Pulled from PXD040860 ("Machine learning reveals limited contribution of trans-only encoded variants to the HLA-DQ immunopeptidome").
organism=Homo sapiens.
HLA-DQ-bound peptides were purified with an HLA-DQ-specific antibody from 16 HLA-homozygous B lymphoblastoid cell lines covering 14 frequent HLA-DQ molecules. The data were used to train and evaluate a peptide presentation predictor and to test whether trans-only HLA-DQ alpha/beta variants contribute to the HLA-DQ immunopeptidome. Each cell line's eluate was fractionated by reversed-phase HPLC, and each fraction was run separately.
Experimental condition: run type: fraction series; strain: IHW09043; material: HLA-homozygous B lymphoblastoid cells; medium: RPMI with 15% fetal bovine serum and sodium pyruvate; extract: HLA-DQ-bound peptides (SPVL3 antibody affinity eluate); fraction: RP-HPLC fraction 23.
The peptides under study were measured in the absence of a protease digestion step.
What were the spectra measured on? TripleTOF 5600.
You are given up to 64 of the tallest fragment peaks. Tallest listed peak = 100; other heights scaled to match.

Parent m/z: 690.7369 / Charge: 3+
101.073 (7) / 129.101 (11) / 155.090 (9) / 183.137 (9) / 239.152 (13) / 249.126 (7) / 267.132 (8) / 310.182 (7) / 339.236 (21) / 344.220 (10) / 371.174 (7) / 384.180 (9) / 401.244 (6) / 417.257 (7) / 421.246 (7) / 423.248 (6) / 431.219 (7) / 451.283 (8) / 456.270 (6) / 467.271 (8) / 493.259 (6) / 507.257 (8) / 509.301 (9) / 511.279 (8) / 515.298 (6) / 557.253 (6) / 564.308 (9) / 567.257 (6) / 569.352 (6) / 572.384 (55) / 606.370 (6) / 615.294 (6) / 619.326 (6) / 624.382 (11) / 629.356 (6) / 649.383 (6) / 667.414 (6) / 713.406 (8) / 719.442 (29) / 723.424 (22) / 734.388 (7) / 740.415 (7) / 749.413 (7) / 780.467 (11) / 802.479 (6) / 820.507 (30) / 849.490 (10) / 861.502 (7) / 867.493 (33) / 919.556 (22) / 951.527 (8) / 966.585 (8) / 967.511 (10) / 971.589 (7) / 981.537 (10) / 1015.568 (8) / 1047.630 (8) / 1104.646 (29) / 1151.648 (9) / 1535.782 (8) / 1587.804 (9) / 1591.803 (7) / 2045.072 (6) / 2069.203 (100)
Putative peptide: GPVKELVGSVGGAVTFPLKSK
Reliability: 99%
Monoisotopic mass: 2069.1885 Da
Mass error: +0.2 ppm
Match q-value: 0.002
From protein: SLAM family member 7 (SLAMF7, Q9NQ25)
Location: 24-44
Protein's organism: Homo sapiens
Neutral mass: 2069.189 Da
Residues the ladder does not order: G1-E5, G12-A13, P17-K21
Interpreted peaks: y5 572.384 | y6 719.442 | y7 820.507 | y8 919.556 | y10 1047.630 | y11 1104.646 | b5 511.279 | b6 624.382 | b7 723.424 | b8 780.467 | b9 867.493 | b10 966.585 | b13 1151.648 | y1-H2O 129.101 | y3-H2O 344.220 | y7-H2O 802.479 | y8-H2O²⁺ 451.283 | y10-H2O²⁺ 515.298 | b5-H2O 493.259 | b6-H2O 606.370 | b9-H2O 849.490 | internal TF 249.126 | internal PLK 339.236